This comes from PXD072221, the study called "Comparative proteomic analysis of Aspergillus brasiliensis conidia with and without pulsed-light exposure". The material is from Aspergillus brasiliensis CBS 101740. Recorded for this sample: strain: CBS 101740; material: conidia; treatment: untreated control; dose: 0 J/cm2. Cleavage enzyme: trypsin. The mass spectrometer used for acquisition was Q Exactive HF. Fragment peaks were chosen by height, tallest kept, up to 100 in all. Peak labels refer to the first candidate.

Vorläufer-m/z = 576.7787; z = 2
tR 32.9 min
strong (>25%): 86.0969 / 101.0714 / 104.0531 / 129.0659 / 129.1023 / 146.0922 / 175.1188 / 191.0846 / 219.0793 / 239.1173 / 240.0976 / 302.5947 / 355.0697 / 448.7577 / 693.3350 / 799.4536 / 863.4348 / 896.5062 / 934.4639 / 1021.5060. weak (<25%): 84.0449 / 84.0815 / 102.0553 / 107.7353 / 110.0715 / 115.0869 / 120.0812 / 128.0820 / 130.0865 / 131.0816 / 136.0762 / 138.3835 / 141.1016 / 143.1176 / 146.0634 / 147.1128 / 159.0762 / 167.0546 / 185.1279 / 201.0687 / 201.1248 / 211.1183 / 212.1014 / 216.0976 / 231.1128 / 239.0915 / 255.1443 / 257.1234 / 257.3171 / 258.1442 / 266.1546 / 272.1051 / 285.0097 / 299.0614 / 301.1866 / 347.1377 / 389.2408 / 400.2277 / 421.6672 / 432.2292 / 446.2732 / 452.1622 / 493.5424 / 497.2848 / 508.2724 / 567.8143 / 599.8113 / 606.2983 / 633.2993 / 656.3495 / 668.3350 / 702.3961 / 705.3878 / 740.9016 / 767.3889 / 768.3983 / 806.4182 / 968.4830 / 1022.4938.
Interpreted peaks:
mz,ion
86.10,L/I immonium
104.05,M immonium
175.12,y1
191.08,a2
201.07,b2-H2O
216.10,internal SAG
219.08,b2
258.14,internal GIS
272.11,b3-H2O
347.14,b4
432.23,y8++
446.27,y4
606.30,y5
693.34,y6
806.42,y7
863.43,y8
934.46,y9
1021.51,y10
Interpretation: MSAGISC[Carbamidomethyl]TLGR - 99%
Modifications: carbamidomethylation on C7; Explained intensity: 33%; Backbone bonds with an ion: 8 of 10; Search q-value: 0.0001; Neutral mass: 1151.543 Da; Order not shown by the fragments: T8-G10